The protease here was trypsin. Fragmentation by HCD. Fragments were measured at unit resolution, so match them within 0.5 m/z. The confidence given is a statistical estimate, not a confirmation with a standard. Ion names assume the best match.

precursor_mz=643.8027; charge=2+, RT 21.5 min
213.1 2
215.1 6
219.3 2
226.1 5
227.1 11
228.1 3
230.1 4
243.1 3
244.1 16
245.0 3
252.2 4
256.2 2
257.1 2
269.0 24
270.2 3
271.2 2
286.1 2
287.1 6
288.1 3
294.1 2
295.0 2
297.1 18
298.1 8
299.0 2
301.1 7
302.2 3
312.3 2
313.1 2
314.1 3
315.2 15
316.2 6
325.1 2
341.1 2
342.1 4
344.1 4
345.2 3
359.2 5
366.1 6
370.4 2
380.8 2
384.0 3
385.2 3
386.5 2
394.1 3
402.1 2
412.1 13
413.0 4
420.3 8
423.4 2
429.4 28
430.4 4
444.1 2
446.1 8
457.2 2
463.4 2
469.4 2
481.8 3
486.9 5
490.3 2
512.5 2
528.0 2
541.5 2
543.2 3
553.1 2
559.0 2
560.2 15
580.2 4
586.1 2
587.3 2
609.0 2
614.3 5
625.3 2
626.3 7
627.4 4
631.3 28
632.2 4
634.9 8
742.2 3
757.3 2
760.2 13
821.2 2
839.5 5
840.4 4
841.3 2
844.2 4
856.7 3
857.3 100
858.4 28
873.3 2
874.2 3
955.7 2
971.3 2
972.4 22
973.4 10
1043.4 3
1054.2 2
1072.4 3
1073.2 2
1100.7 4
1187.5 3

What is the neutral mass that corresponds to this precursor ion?
M = (m/z − 1.00728) × 2 = 1285.591 Da.

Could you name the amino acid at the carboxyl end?
That is arginine (R).

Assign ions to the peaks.
226.1 b3-18, 244.1 b3, 287.1 a4, 288.1 y2, 297.1 b4-18, 315.2 b4, 341.1 y3-18, 359.2 y3, 402.1 a5, 412.1 b5-18, 429.4 y8^2, 446.1 y4, 543.2 y5-17, 560.2 y5, 614.3 y6-17, 631.3 y6, 632.2 y6 isotope, 742.2 y7-18, 760.2 y7, 857.3 y8, 858.4 y8 isotope, 971.3 a11, 972.4 y9, 973.4 y9 isotope, 1043.4 y10

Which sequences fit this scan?
EGGADPEANSALR
How sure: high

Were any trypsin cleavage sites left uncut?
Zero.